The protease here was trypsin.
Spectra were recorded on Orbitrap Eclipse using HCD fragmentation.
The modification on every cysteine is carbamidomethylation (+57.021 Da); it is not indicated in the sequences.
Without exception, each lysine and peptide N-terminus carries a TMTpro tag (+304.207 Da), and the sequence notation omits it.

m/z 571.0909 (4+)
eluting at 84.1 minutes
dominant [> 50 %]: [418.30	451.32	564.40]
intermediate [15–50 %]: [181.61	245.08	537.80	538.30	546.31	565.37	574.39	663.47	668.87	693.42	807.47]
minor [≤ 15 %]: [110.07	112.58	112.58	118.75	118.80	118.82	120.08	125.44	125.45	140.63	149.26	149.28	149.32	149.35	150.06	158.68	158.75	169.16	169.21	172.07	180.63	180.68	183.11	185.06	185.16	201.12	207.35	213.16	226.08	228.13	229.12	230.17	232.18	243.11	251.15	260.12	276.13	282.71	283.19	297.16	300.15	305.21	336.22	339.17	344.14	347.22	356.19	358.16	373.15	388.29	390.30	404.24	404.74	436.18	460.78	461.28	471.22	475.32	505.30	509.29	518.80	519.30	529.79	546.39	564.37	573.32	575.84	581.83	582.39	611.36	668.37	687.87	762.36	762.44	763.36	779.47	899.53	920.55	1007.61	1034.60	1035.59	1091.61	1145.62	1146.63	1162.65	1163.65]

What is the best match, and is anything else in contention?
IFQNLNGALDEVVLK
Probability: 0.99
Competing matches: nothing close

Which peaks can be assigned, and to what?
ion	m/z
immonium F	120.08
int(NG)	172.07
int(VL-CO)	185.16
int(LD-CO)	201.12
int(VL)	213.16
int(NL)	228.13
int(LD)	229.12
int(QN)	243.11
int(DE)	245.08
int(FQ)	276.13
y2++	282.71
int(ALD)	300.15
intact tag	305.21
int(DEV)	344.14
int(QNL)	356.19
int(LDE)	358.16
a1	390.30
b1	418.30
y1	451.32
y2-H2O	546.39
y2	564.40
b2	565.37
y3	663.47
b3	693.42
a4	779.47
b4	807.47
b5	920.55
b6	1034.60
b7	1091.61
b8-NH3	1145.62
b8	1162.65
b8 isotope	1163.65

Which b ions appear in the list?
b1, b2, b3, b4, b5, b6, b7 and b8.

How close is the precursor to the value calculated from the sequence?
The calculated m/z equals 571.0907; accordingly, the error equals +0.3 ppm.